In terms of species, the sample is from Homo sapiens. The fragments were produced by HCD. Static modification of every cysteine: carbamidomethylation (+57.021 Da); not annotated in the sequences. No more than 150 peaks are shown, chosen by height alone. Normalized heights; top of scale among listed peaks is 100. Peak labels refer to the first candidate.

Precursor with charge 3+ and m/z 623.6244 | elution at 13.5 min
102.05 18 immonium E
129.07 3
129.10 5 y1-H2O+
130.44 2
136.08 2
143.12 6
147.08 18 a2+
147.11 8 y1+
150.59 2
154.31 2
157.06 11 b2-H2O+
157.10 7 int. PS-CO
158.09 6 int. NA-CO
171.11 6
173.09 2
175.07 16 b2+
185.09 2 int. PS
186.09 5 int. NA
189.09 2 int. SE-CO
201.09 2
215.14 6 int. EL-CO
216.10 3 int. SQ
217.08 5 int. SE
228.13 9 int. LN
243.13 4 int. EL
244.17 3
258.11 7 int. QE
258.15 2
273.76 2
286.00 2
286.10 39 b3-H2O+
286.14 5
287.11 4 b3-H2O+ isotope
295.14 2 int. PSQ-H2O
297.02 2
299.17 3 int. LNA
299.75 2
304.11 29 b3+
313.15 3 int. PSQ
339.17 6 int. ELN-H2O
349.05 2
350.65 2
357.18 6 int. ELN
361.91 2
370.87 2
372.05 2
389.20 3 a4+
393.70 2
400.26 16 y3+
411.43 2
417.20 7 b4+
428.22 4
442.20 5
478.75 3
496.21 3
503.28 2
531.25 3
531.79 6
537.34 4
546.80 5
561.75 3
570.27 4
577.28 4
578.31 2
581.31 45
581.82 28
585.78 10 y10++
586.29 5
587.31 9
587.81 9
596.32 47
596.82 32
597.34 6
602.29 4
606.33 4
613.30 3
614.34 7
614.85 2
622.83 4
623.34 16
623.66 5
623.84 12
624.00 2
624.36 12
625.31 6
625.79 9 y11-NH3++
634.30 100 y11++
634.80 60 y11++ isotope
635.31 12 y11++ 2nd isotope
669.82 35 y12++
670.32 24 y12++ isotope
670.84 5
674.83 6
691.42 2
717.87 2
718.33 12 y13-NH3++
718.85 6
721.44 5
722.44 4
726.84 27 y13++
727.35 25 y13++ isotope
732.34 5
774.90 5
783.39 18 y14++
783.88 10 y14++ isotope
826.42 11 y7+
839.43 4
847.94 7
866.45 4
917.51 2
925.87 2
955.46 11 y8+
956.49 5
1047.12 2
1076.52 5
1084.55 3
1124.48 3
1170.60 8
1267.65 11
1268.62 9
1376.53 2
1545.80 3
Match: SSELNAPSQESDSHPRK
Confidence: 99%
Mods: none; Monoisotopic mass: 1867.8660 Da; Precursor mass error: -7.8 ppm; Share of listed intensity explained: 56%; Bonds covered: 10 of 16; Residues whose order the peaks leave open: S8-Q9, S11-H14, P15-R16